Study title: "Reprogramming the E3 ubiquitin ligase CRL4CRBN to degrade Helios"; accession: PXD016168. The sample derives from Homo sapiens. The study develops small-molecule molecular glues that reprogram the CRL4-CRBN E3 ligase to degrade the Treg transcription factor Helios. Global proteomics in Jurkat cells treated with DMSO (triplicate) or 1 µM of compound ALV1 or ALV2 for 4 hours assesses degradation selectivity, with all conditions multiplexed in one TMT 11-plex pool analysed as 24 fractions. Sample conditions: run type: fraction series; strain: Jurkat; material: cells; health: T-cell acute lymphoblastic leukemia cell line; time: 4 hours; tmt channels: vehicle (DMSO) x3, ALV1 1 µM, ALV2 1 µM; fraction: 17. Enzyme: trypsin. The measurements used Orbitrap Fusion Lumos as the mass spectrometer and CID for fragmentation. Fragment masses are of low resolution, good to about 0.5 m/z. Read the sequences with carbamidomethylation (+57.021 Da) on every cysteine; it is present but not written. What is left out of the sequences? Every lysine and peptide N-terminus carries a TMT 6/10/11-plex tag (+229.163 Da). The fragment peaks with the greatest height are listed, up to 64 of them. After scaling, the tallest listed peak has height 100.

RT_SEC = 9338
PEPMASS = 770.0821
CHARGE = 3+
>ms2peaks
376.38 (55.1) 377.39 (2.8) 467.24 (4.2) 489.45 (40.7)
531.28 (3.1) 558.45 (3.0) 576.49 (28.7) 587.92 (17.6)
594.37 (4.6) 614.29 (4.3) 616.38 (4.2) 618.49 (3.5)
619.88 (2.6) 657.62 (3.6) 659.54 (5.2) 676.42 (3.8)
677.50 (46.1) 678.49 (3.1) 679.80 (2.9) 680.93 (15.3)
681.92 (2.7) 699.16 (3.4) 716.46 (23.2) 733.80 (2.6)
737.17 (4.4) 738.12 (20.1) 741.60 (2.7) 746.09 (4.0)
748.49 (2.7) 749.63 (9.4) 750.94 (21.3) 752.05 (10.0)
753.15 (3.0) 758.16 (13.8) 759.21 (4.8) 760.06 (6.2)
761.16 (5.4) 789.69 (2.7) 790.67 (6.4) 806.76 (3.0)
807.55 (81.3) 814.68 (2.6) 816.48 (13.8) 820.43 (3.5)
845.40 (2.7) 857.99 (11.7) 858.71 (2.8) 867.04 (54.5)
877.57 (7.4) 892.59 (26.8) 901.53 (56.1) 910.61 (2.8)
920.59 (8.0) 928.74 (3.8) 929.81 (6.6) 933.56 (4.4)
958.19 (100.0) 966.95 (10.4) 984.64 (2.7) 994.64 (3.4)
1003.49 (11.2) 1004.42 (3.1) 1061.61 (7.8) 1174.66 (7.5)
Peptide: M[Oxidation]GCPELQIGEASITSLK (confidence 0.99)
Calculated mass: 2307.2220 Da
Mass error: +1.1 ppm
Backbone bonds with an ion: 13 of 16
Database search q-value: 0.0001
Species: Homo sapiens
Order taken from the database: M1-C3, P4-E5
Marked peaks: 376.38 -> y1; 489.45 -> y2; 558.45 -> y3-18; 576.49 -> y3; 587.92 -> b8^2; 594.37 -> b3; 616.38 -> b9^2; 659.54 -> y4-18; 677.50 -> y4; 678.49 -> y4 13C; 680.93 -> b10^2; 716.46 -> b11^2; 750.94 -> b12-18^2; 760.06 -> b12^2; 790.67 -> y5; 807.55 -> b13-18^2; 816.48 -> b13^2; 820.43 -> b5; 857.99 -> y14^2 or b14-18^2; 867.04 -> b14^2; 877.57 -> y6; 901.53 -> b15-18^2; 910.61 -> b15^2; 933.56 -> b6; 958.19 -> b16-18^2; 966.95 -> y16^2 or b16^2; 1061.61 -> b7; 1174.66 -> b8